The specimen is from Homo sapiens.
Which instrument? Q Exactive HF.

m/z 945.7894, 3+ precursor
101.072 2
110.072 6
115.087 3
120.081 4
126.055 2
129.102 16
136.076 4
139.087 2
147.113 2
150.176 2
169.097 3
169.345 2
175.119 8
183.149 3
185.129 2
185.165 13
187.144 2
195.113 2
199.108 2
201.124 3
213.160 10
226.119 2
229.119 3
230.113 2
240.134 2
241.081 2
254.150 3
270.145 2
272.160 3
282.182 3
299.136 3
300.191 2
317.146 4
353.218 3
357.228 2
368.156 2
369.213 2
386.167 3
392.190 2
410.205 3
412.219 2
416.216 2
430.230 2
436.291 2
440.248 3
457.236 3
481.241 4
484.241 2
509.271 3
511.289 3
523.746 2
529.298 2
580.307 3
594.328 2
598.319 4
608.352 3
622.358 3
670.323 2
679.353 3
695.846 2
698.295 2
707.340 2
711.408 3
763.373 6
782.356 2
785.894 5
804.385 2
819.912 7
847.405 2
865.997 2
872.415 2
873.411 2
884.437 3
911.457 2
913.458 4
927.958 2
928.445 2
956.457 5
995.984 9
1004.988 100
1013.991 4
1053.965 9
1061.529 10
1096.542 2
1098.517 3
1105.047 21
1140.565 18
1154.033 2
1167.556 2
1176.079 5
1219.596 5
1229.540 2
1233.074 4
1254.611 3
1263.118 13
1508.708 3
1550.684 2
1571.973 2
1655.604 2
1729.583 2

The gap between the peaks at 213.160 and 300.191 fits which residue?
The two peaks differ by 87.031; this matches serine (S), residue mass 87.032.

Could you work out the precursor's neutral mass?
2834.346 Da = 3 × (m/z − 1.00728).

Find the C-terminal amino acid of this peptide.
Arginine, written R.

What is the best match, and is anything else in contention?
VLSSAASLPGSELPSSRPEGSQGGELS(+79.97)R
Posterior probability: 0.85
Not ruled out: VLSSAASLPGSELPSSRPEGS(+79.97)QGGELSR, 0.10
Same sequence; the site is what is uncertain.

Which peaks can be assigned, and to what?
y1 +R 175.119, y6 698.295, y20 2+ 1053.965, y22 2+ +SL 1154.033, b2 +VL 213.160, b3 +S 300.191, b6 +SAA 529.298, y3-H3PO4 357.228, y9-H3PO4 872.415, y11-H3PO4 1098.517, y12-H3PO4 1254.611, y15-H3PO4 2+ 763.373, y16-H3PO4 2+ 819.912, y17-H3PO4 2+ 884.437, y18-H3PO4 2+ 927.958, y19-H3PO4 2+ 956.457, y20-H3PO4 2+ 1004.988, y21-H3PO4 2+ 1061.529, y22-H3PO4 2+ 1105.047, y23-H3PO4 2+ 1140.565, y24-H3PO4 2+ 1176.079, y25-H3PO4 2+ 1219.596, y26-H3PO4 2+ 1263.118, b3-H2O 282.182, b4-H2O 369.213, b5-H2O 440.248, b6-H2O 511.289, b7-H2O 598.319, b8-H2O 711.408, a2 185.165, internal LS 201.124, internal SAA 230.113, internal ASL-H2O 254.150, internal ASL 272.160, internal SSAA 317.146, internal PGSEL 484.241, Imm-Q 101.072, y9-H3PO4 isotope 873.411, y18-H3PO4 2+ isotope 928.445

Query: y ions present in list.
y1, y6, y20 and y22.

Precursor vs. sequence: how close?
The m/z should be 945.7889 in theory, so the error is +0.6 ppm.

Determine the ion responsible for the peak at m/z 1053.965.
m/z 1053.965 is identified as y20 2+, representing the last 20 residues (PGSELPSSRPEGSQGGELSR), charge 2+.

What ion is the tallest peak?
The annotation at m/z 1004.988 is y20-H3PO4 2+, which stands for the last 20 residues (PGSELPSSRPEGSQGGELSR), charge 2+ after loss of phosphoric acid.